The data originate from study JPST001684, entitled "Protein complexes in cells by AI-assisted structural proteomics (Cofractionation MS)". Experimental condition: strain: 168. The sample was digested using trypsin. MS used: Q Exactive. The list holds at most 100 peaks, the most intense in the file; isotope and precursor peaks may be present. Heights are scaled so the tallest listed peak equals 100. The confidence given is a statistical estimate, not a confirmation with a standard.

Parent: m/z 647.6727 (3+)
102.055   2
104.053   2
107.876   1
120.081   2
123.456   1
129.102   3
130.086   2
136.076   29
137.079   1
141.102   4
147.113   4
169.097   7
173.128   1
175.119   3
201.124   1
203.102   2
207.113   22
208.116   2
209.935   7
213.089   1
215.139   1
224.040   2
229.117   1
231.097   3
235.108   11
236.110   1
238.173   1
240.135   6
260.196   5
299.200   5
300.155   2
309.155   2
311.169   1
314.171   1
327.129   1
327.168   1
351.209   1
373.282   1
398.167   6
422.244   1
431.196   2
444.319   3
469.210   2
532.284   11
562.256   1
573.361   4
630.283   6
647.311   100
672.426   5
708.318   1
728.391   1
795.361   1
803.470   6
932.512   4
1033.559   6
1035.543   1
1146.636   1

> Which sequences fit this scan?
AYYAPAASLTEMVEAILK
Estimated confidence: 99%
Next best: none found

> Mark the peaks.
102.055 is imm(E); 104.053 is imm(M); 129.102 is y1-H2O; 130.086 is y1-NH3; 136.076 is imm(Y); 137.079 is imm(Y) M+1; 141.102 is int. AP-CO; 147.113 is y1; 169.097 is int. AP; 173.128 is int. SL-CO; 201.124 is int. SL; 203.102 is int. TE-CO; 207.113 is a2; 208.116 is a2 M+1; 213.089 is int. TE-H2O; 215.139 is int. LT; 229.117 is int. VE; 231.097 is int. TE; 235.108 is b2; 236.110 is b2 M+1; 240.135 is int. APA; 260.196 is y2; 300.155 is int. VEA; 311.169 is int. APAA; 314.171 is int. EAI; 327.168 is int. PAAS; 373.282 is y3; 398.167 is b3; 431.196 is int. MVEA; 444.319 is y4; 469.210 is b4; 573.361 is y5; 672.426 is y6; 728.391 is y14-NH3²⁺; 795.361 is b8; 803.470 is y7; 932.512 is y8; 1033.559 is y9; 1146.636 is y10

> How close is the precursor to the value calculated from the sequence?
The theoretical m/z is 647.6728, which gives an error of -0.1 ppm.

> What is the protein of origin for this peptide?
Malate dehydrogenase (mdh, P49814), residues 230 to 247.